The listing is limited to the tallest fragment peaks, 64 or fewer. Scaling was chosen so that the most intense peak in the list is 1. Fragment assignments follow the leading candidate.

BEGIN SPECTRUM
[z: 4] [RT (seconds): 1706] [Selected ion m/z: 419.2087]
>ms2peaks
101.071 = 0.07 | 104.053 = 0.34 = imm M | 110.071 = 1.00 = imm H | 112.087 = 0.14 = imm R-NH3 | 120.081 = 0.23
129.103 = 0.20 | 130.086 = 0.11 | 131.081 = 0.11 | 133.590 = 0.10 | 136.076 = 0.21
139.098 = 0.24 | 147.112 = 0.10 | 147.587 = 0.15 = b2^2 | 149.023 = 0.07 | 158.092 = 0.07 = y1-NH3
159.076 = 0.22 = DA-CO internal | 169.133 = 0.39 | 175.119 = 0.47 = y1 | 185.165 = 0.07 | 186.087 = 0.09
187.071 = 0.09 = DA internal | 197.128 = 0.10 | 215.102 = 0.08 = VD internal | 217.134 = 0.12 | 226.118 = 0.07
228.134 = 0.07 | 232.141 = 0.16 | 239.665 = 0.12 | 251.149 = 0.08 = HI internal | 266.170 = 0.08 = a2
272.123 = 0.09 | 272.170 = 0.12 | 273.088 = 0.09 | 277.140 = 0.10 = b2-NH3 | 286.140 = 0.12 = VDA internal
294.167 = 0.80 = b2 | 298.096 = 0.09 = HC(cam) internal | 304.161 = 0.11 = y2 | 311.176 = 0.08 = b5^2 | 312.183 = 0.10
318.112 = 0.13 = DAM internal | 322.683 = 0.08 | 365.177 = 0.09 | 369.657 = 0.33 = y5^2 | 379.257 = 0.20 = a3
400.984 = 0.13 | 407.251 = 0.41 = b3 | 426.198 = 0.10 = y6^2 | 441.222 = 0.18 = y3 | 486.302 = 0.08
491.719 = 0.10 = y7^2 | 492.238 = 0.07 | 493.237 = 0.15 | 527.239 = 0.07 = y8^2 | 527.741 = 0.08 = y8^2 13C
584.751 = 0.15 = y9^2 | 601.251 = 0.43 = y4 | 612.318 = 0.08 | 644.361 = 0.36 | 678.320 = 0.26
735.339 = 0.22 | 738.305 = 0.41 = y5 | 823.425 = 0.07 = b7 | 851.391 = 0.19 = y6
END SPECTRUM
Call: RHIVDAMLHC(cam)HER (0.99)
Modified residues: carbamidomethylation on C10
Error: +1.1 ppm
Matched intensity: 60%
Cleavages seen: 11 of 12
Measured neutral mass: 1672.806 Da
Residues whose order the peaks leave open: R1-H2

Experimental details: Digestion: trypsin. Measured on Q Exactive HF (HCD).